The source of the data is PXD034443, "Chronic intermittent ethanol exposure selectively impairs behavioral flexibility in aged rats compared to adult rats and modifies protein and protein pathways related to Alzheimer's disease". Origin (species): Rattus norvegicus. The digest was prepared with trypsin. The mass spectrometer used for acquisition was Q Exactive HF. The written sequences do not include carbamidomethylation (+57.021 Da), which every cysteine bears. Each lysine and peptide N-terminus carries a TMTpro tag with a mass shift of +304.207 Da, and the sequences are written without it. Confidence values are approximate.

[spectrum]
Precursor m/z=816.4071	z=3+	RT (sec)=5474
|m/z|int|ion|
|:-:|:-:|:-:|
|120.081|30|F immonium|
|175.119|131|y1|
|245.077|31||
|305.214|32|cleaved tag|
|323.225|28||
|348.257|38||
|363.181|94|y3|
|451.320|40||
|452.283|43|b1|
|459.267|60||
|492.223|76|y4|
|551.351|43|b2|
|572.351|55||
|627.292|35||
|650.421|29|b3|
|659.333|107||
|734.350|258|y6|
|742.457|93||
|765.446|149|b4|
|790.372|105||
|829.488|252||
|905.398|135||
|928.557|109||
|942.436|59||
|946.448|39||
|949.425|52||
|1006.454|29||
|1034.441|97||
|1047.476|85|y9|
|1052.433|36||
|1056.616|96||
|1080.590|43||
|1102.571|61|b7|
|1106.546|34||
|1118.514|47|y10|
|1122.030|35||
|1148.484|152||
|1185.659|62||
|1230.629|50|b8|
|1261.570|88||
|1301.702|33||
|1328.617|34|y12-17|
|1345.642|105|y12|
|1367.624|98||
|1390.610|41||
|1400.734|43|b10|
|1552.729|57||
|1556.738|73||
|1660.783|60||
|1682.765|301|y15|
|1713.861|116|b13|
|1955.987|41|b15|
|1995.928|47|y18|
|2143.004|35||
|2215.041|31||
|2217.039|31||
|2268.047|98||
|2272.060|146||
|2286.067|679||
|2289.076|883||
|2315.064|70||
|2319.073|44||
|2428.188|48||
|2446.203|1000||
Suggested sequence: FVVDLSDQVAPTDIEEGMR plus a sodium ion in place of a proton (+21.982 Da), site not determined
Est. probability: 90%
Source protein: 26S proteasome regulatory subunit 7 (Psmc2, Q63347)
Position in protein: 121-139
Precursor neutral mass: 2446.199 Da